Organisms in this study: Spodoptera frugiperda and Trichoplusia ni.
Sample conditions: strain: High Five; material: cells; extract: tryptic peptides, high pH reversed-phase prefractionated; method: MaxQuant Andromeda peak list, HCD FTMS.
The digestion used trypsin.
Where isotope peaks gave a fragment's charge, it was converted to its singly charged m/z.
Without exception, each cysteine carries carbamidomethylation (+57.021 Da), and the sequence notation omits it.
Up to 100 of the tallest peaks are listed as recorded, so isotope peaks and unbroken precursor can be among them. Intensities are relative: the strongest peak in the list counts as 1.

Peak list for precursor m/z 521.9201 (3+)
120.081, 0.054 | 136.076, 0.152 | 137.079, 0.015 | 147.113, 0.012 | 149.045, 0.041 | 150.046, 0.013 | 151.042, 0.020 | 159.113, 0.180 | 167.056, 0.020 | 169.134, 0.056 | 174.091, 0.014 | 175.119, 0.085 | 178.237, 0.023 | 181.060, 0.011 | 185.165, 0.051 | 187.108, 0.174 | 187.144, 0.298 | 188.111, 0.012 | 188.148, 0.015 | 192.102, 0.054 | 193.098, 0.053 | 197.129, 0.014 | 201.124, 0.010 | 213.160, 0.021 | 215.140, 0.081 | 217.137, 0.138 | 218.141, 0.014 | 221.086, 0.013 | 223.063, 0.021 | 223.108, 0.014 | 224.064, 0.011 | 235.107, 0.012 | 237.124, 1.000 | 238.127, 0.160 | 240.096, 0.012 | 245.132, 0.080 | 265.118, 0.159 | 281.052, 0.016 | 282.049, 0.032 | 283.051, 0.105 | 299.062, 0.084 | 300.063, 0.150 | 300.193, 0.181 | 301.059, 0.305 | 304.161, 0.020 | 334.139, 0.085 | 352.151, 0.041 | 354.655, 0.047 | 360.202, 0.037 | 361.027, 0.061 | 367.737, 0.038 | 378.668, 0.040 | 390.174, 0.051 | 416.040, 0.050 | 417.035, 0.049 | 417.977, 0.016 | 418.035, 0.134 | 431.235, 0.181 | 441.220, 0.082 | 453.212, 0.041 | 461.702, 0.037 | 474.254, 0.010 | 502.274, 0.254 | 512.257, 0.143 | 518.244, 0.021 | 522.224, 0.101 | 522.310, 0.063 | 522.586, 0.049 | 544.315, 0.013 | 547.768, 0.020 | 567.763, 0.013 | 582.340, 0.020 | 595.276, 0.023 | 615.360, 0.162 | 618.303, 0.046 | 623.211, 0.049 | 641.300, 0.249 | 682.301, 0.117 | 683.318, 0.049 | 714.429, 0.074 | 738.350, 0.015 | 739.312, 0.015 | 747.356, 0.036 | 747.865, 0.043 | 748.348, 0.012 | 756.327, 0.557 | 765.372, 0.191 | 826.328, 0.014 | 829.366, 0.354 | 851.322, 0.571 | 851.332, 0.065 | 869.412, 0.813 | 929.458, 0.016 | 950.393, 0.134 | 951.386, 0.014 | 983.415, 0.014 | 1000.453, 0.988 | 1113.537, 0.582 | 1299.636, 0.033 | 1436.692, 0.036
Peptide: TYSVIMLDEAHER (prob. 0.99)
PTMs: none | Elemental formula: C67H106N18O23S | Calculated monoisotopic mass: 1562.7399 Da | Backbone bonds with an ion: 11 of 12 | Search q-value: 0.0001
What each peak is: imm Y at 136.076, imm Y isotope at 137.079, int(SV-CO) at 159.113, y_1 at 175.119, int(VI-CO) at 185.165, int(SV) at 187.108, int(SV) isotope at 188.111, int(VI) at 213.160, int(IM-CO) at 217.137, int(IM-CO) isotope at 218.141, a_2 at 237.124, a_2 isotope at 238.127, int(IM) at 245.132, b_2 at 265.118, int(SVI) at 300.193, y_2 at 304.161, b_3-H2O at 334.139, b_3 at 352.151, y_6^2 at 378.668, int(SVIM) at 431.235, y_3 at 441.220, y_4 at 512.257, y_5 at 641.300, y_6 at 756.327, y_7 at 869.412, y_8 at 1000.453, y_9 at 1113.537, y_11 at 1299.636